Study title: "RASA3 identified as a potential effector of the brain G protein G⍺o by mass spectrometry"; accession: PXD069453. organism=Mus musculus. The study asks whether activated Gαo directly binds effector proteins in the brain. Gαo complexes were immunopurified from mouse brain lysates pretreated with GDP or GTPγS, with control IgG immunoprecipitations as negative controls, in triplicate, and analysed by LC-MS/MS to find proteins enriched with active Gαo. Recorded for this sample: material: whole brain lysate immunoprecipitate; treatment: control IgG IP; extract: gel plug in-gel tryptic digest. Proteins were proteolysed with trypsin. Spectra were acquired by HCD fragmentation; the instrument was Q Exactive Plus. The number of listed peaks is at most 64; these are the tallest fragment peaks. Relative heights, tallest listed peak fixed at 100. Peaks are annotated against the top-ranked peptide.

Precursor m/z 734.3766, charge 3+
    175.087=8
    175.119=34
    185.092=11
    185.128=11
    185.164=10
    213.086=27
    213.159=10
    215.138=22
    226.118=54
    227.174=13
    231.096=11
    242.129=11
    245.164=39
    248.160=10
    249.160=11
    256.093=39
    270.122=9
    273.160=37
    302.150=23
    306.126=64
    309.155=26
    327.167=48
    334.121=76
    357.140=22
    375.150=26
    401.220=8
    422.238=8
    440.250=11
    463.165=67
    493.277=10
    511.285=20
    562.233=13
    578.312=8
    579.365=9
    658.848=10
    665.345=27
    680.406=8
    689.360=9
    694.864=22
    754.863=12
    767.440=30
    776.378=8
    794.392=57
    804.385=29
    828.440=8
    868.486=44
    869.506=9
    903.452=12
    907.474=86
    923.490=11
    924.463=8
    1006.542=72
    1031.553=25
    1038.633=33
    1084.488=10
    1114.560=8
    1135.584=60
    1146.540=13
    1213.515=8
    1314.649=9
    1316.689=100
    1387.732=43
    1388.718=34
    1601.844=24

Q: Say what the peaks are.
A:
175.119 y1
256.093 b3-H2O
309.155 internal TPQ-H2O
327.167 internal TPQ
357.140 b4-H2O
375.150 b4
440.250 internal PQTI
511.285 internal PQTIA
579.365 y4
658.848 y11^2
680.406 y5
767.440 y6
868.486 y7
1031.553 y8
1316.689 y11
1387.732 y12
1601.844 y14

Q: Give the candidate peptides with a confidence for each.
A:
  GSETPQTIAPSTYTSTYLKR - 99%
Likely co-fragmented peptide: M[Oxidation]WEVLESTTQTK, charge 2, m/z 734.85; its peaks: y2 248.160, b2 334.121, b3 463.165, b4 562.233, y5 578.312, y6 665.345, y7 794.392, y8 907.474, y9 1006.542, y10 1135.584